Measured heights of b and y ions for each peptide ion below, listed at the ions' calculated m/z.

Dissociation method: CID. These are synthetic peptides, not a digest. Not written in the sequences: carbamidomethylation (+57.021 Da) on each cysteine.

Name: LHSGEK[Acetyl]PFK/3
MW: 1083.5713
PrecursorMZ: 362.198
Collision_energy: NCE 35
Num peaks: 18
126.079 70 b(2)(2+)
147.113 40 y(1)
196.121 210 y(3)(2+)
251.150 30 b(2)
262.627 130 b(5)(2+)
281.173 110 y(4)(2+)
294.181 30 y(2)
345.695 10 y(5)(2+)
347.680 999 b(6)(2+)
391.234 869 y(3)
395.204 10 b(4)
396.206 30 b(7)(2+)
417.721 20 y(7)(2+)
469.740 60 b(8)(2+)
486.251 10 y(8)(2+)
524.246 60 b(5)
561.340 40 y(4)
694.352 80 b(6)

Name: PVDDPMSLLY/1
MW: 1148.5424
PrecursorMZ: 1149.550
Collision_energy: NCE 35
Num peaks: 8
427.182 270 b(4)
524.235 70 b(5)
655.276 120 b(6)
723.375 330 y(6)
742.308 130 b(7)
838.401 50 y(7)
855.392 669 b(8)
968.476 999 b(9)

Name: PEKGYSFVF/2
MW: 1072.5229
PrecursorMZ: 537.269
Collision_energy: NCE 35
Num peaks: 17
166.086 230 y(1)
227.103 100 b(2)
265.155 310 y(2)
355.198 120 b(3)
405.195 450 b(7)(2+)
412.223 50 y(3)
424.221 30 y(7)(2+)
454.729 999 b(8)(2+)
488.742 20 y(8)(2+)
499.255 70 y(4)
575.282 210 b(5)
662.318 150 y(5)
719.340 20 y(6)
809.383 629 b(7)
847.435 140 y(7)
908.451 629 b(8)
976.477 50 y(8)

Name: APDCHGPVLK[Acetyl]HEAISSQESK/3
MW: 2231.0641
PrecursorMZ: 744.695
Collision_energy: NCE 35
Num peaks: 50
234.145 100 y(2)
246.127 10 y(4)(2+)
284.124 110 b(3)
319.621 40 b(6)(2+)
333.159 30 y(6)(2+)
363.187 20 y(3)
368.148 50 b(7)(2+)
389.701 40 y(7)(2+)
417.682 20 b(8)(2+)
425.219 30 y(8)(2+)
444.155 60 b(4)
474.224 80 b(9)(2+)
489.741 80 y(9)(2+)
491.246 60 y(4)
558.270 390 y(10)(2+)
559.277 130 b(10)(2+)
578.278 200 y(5)
581.214 230 b(5)
627.806 440 b(11)(2+)
638.235 150 b(6)
643.323 270 y(11)(2+)
665.310 529 y(6)
692.327 709 b(12)(2+)
699.865 280 y(12)(2+)
727.846 759 b(13)(2+)
735.288 999 b(7)
749.399 20 y(13)(2+)
778.394 390 y(7)
784.388 310 b(14)(2+)
797.925 250 y(14)(2+)
826.436 779 y(15)(2+)
827.904 150 b(15)(2+)
834.356 310 b(8)
849.431 639 y(8)
871.420 60 b(16)(2+)
894.966 410 y(16)(2+)
935.449 110 b(17)(2+)
947.440 170 b(9)
974.981 300 y(17)(2+)
978.474 549 y(9)
999.971 729 b(18)(2+)
1032.494 310 y(18)(2+)
1043.487 210 b(19)(2+)
1081.021 30 y(19)(2+)
1115.533 400 y(10)
1117.546 290 b(10)
1254.605 20 b(11)
1285.638 60 y(11)
1398.722 10 y(12)
1567.769 10 b(14)

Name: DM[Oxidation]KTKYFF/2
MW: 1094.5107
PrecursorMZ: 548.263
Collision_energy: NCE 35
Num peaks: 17
166.086 50 y(1)
263.070 90 b(2)
310.657 40 b(5)(2+)
313.155 110 y(2)
391.165 240 b(3)
392.189 20 b(6)(2+)
417.231 30 y(6)(2+)
465.723 390 b(7)(2+)
476.218 30 y(3)
490.749 999 y(7)(2+)
492.212 40 b(4)
604.313 50 y(4)
620.307 60 b(5)
705.361 130 y(5)
783.371 70 b(6)
833.456 180 y(6)
930.439 80 b(7)

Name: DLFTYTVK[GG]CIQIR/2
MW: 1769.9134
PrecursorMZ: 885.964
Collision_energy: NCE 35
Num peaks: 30
288.203 100 y(2)
376.187 40 b(3)
416.262 360 y(3)
466.261 30 y(6)(2+)
477.234 120 b(4)
515.795 60 y(7)(2+)
529.346 180 y(4)
566.319 50 y(8)(2+)
621.795 210 b(9)(2+)
640.298 80 b(5)
647.850 150 y(9)(2+)
678.337 20 b(10)(2+)
689.376 879 y(5)
698.374 310 y(10)(2+)
741.345 130 b(6)
742.366 140 b(11)(2+)
771.909 380 y(11)(2+)
798.908 20 b(12)(2+)
828.451 330 y(12)(2+)
840.414 100 b(7)
931.514 999 y(6)
1030.583 390 y(7)
1082.552 140 b(8)
1131.630 719 y(8)
1242.582 30 b(9)
1294.694 230 y(9)
1355.666 130 b(10)
1395.741 100 y(10)
1483.725 80 b(11)
1596.809 130 b(12)